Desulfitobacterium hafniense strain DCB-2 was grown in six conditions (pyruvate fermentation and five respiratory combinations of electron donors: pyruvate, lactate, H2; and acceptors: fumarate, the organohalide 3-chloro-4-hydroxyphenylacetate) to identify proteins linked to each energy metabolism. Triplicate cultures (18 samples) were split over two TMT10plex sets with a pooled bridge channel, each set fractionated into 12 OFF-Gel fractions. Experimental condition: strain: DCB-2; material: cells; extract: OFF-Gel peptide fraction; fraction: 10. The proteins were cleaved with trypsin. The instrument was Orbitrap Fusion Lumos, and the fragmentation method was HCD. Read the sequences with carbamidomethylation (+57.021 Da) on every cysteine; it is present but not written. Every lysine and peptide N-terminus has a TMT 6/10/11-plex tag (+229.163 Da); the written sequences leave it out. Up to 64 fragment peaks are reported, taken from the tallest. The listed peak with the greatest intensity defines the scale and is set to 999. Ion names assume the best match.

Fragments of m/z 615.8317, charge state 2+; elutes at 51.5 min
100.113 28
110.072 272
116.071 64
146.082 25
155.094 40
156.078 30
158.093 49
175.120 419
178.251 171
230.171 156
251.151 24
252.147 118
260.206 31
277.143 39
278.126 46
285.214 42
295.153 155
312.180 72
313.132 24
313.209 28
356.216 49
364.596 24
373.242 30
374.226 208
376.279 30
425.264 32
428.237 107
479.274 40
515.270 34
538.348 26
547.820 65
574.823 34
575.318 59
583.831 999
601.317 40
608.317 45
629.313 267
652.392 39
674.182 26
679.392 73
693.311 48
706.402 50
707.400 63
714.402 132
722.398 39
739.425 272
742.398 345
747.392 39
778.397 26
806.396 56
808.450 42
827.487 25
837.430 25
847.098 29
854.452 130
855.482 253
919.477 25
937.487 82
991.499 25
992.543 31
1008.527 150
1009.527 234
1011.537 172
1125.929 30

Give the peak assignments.
y_1	175.120
y_2	312.180
y_3	425.264
y_4	538.348
y_5	652.392
y_6	739.425
y_7	854.452
b_4	693.311
b_5	806.396
b_6	919.477
y_1-17	158.093
y_2-17	295.153
y_6-17	722.398
y_7-17	837.430
b_2-64	428.237
b_3-64	515.270
b_4-64	629.313
b_5-64	742.398
b_6-64	855.482
b_7-64	992.543
a_5	778.397
p-64^2	583.831
immonium H	110.072
cleaved tag	230.171

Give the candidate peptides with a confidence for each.
1. M[+15.9949]DSNLIHR (0.99)

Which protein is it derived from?
Transcriptional regulator, TetR family (Dhaf_4542, B8FWP5), residues 1 to 8.

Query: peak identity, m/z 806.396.
mz=806.396; ion=b_5; description=the first 5 residues (MDSNL), charge 1+

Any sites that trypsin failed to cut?
Zero.